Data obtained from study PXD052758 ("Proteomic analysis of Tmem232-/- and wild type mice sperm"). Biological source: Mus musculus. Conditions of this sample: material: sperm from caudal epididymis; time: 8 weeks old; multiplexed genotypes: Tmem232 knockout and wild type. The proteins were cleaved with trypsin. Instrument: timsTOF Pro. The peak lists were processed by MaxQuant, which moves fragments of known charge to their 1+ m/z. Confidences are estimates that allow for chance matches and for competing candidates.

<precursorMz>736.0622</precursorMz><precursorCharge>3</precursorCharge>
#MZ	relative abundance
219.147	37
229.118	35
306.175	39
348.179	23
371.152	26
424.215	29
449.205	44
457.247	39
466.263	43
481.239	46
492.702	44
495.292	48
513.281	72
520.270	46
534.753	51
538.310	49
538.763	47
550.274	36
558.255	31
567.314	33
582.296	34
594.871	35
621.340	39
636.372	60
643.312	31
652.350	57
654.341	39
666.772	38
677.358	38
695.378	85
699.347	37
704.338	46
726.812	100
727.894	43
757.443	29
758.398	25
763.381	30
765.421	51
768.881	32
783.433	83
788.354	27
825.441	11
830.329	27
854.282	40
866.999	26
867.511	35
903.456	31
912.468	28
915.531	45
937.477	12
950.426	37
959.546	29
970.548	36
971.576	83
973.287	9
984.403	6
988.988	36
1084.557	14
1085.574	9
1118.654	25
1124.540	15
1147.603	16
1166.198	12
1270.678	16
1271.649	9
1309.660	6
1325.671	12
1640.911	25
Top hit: PALPSTQQLSVDSVFVLYNK
Assignment confidence: 90%
Calculated monoisotopic mass: 2205.1681 Da | Share of listed intensity explained: 18% | Bonds covered: 8 of 19 | Protein: Nidogen-1 (Nid1, P10493) | Protein positions: 623-642 | Protein's organism: Mus musculus | Observed mass: 2205.165 Da | Residues whose order the peaks leave open: P1-S5, Q8-L9, S10-V11, D12-V14, V16-L17, Y18-K20
Fragment matches:
y3	424.215
y5	636.372
y6	783.433
y9	1084.557
y11	1270.678
b5	466.263
b6	567.314
b7	695.378
y4-NH3	520.270
b7-H2O	677.358